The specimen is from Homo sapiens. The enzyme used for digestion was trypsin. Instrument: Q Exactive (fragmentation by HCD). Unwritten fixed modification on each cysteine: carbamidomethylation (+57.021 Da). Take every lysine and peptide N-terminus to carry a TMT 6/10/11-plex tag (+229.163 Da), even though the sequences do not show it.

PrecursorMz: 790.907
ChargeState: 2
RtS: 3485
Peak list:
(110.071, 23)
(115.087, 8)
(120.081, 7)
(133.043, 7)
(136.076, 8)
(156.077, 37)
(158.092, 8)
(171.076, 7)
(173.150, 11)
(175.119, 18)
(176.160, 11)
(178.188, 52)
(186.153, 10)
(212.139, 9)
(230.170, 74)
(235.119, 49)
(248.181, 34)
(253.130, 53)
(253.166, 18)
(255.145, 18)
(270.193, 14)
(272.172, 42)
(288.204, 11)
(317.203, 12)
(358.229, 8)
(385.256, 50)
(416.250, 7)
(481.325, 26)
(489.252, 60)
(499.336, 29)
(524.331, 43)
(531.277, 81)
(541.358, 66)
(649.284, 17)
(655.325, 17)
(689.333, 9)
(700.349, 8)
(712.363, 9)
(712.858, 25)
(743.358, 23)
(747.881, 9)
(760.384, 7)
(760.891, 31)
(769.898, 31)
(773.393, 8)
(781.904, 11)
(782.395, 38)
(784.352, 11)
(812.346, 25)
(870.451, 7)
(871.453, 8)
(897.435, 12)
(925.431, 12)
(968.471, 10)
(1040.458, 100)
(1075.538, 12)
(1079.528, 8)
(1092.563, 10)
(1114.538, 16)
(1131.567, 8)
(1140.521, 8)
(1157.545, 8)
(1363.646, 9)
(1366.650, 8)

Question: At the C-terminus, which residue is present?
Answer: Arginine, i.e. R.

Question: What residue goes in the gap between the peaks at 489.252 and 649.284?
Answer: It works out to 160.032, which fits cysteine (C) with carbamidomethylation (residue mass 160.031).

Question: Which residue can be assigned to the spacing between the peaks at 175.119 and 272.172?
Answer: The gap comes to 97.053. The residue that fits is proline (P), residue mass 97.053.

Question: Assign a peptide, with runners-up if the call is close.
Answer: SGN[+0.9840]CYLDIRPR [very high, 98%]

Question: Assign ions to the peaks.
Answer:
mz,ion
133.04,imm. C(cam)
136.08,imm. Y
158.09,y1-NH3+
175.12,y1+
230.17,tag ion
255.15,y2-NH3+
272.17,y2+
317.20,b1+
489.25,b3+
524.33,y4-NH3+
541.36,y4+
649.28,b4+
655.33,b9++
781.90,prec-H2O++
782.40,prec-NH3++
784.35,a5+
812.35,b5+
897.44,a6+
925.43,b6+
1040.46,b7+
1075.54,y8-NH3+
1092.56,y8+

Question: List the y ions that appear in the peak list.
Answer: y1, y2, y4 and y8.

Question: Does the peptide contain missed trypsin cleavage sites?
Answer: Missed sites: 0.

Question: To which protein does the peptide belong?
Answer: Fibrillin-1 (FBN1, P35555), residues 1531 to 1541.

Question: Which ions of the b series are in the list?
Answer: b1, b3, b4, b5, b6, b7 and b9.